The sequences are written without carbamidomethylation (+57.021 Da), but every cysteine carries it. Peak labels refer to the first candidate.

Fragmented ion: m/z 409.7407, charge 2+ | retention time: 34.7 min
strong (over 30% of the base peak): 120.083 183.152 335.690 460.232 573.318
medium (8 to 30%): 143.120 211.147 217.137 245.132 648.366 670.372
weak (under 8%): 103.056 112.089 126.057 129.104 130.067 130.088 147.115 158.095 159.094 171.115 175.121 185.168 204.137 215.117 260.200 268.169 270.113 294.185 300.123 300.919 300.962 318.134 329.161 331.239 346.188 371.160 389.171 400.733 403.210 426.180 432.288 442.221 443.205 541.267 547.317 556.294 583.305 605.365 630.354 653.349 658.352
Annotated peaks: 147.115 = y1 | 260.200 = y2 | 331.239 = y3 | 432.288 = y4 | 547.317 = y5 | 648.366 = y6 | 171.115 = b2 | 129.104 = y1-H2O | 130.088 = y1-NH3 | 630.354 = y6-H2O | 541.267 = b6-H2O | 143.120 = a2 | 400.733 = precursor-H2O 2+
Putative peptide: GLTDTALK
Reliability: 90%
Theoretical neutral mass: 817.4545 Da | Share of listed intensity explained: 15% | Bonds covered: 6 of 7 | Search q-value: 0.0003 | Residues the ladder does not order: G1-L2
Likely also present: FPLGGNGR, charge 2, m/z 409.23; its peaks: 175.121 = y1 | 245.132 = b2 | 346.188 = y3 | 403.210 = y4 | 460.232 = y5 | 573.318 = y6 | 670.372 = y7

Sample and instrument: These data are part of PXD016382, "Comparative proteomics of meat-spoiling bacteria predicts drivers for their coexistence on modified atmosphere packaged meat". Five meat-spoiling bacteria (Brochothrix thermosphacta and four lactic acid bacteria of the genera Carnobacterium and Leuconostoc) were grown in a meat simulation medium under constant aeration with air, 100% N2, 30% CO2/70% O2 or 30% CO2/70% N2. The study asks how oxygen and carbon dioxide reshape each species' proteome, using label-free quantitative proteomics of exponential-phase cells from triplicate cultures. Recorded for this sample: material: bacterial cells; medium: meat simulation medium; time: exponential growth phase. Enzyme: trypsin. The measurements used Q Exactive HF-X as the mass spectrometer and HCD for fragmentation.